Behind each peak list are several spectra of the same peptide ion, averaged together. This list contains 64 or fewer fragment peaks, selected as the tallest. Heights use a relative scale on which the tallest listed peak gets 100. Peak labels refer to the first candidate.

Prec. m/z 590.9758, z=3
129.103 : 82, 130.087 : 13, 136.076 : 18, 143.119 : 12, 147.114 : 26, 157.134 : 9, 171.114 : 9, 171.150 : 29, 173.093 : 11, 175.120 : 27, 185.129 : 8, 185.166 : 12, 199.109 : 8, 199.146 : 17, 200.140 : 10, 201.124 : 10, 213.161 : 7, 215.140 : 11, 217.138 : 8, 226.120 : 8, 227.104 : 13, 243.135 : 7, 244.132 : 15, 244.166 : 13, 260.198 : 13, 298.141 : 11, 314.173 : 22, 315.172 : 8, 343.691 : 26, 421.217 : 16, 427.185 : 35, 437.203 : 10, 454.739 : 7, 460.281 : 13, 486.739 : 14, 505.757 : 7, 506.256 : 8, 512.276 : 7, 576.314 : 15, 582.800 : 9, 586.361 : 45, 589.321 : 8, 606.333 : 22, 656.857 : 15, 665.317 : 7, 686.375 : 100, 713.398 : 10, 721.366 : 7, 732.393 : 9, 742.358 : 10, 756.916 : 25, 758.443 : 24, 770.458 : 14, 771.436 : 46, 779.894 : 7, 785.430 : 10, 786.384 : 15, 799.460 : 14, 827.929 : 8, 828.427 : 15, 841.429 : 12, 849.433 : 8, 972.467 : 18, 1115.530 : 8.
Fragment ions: y1 147.11, y2 260.20, y4 460.28, y5 589.32, y6 686.38, y6^2 343.69, y7 799.46, b6 742.36, b7 841.43, b7^2 421.22, b8 972.47, b8^2 486.74, y1-18 129.10, y1-17 130.09, b10-18^2 582.80, PEA internal 298.14, AEI internal 314.17, PEAE internal 427.19, AEI internal+i 315.17
Call: M(+15.99)KHTVEVMIPEAEIK (confidence 99%)
PTMs: oxidation on M1 | Intensity explained: 42% | Cleavages seen: 8 of 14 | From protein: Hypoxanthine phosphoribosyltransferase (hpt, P0A9M2) | Location: 1-15 | Species: Escherichia coli

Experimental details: Organism of origin: Escherichia coli. The peptide ions were fragmented by HCD.